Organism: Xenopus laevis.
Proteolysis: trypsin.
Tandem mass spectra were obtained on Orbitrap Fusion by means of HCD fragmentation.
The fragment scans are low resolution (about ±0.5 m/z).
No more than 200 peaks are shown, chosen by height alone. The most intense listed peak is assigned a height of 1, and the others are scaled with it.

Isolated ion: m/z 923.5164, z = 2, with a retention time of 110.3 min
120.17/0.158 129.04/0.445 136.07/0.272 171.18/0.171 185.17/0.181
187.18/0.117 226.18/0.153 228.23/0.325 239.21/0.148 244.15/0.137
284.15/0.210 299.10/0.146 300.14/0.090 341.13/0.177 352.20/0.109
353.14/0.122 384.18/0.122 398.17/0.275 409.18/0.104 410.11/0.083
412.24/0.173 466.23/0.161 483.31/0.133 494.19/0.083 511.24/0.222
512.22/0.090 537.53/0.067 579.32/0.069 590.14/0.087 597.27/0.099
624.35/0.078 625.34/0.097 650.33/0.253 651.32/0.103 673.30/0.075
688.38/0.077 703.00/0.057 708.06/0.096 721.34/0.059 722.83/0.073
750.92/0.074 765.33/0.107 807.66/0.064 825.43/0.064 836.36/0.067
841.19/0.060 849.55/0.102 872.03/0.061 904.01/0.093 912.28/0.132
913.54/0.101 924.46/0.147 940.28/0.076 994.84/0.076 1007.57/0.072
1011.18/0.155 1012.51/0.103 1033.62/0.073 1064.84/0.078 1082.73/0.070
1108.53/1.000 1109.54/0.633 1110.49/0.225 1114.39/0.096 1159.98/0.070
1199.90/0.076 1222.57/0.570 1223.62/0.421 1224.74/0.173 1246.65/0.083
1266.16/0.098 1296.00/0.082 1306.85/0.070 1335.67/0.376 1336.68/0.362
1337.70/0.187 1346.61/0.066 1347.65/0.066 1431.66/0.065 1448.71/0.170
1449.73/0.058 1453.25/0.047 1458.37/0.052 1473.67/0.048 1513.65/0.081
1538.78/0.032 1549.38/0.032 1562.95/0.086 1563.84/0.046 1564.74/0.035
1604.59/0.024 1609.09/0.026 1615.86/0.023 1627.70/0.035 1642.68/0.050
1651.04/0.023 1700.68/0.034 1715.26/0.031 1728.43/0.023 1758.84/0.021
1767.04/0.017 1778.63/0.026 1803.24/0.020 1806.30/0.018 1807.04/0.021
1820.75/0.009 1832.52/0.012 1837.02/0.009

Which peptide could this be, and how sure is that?
VALNILNPVFDQLSFR
Estimated confidence: confident, 99%

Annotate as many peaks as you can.
m/z 1108.53: y9
m/z 1109.54: y9 M+1
m/z 1222.57: y10
m/z 1223.62: y10 M+1
m/z 1335.67: y11
m/z 1336.68: y11 M+1
m/z 398.17: b4
m/z 650.33: y5
m/z 511.24: b5
m/z 284.15: b3
m/z 171.18: b2
m/z 1448.71: y12
m/z 120.17: F immonium
m/z 483.31: a5
m/z 912.28: y7
m/z 765.33: y6
m/z 409.18: y3
m/z 651.32: y5 M+1
m/z 512.22: b5 M+1
m/z 1562.95: y13
m/z 494.19: b5-NH3
m/z 624.35: b6
m/z 1431.66: y12-NH3
m/z 721.34: b7-NH3
m/z 1449.73: y12 M+1
m/z 1563.84: y13 M+1

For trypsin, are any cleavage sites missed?
None.

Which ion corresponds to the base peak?
Peak m/z 1108.53 -> y9: the last 9 residues (PVFDQLSFR), charge 1+.

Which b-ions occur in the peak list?
b2, b3, b4, b5 and b6.